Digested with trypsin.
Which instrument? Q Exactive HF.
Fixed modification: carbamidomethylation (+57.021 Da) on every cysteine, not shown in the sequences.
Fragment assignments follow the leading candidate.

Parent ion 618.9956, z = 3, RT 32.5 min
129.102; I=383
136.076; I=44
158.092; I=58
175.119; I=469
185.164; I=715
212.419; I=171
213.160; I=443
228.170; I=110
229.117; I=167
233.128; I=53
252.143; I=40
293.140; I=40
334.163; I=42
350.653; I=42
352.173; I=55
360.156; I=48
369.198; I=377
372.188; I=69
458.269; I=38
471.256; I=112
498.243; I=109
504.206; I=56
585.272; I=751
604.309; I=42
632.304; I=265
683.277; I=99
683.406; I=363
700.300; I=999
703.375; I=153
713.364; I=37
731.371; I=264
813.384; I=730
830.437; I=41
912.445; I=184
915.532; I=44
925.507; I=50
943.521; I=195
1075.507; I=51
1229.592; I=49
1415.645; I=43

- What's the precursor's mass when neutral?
  Result 1853.965 Da; calc: (m/z − 1.00728) × 3.

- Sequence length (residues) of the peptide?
  Peptide length = 17 residues.

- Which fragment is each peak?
  700.300 is y(6), 585.272 is y(5), 813.384 is y(7), 185.164 is a(2), 175.119 is y(1), 213.160 is b(2), 369.198 is y(3), 683.406 is b(7), 943.521 is b(9), 912.445 is y(8), 229.117 is ID internal, 228.170 is VK internal, 498.243 is y(4), 683.277 is y(6)-NH3, 372.188 is KGEG internal, 158.092 is y(1)-NH3, 352.173 is y(3)-NH3, 1075.507 is y(9), 925.507 is b(9)-H2O, 1229.592 is y(11), 915.532 is a(9), 136.076 is imm. Y, 1415.645 is y(13), 350.653 is y(6)++, 293.140 is y(5)++

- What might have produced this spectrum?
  {"VIVKGEGPYVIDSEGHR": 0.99}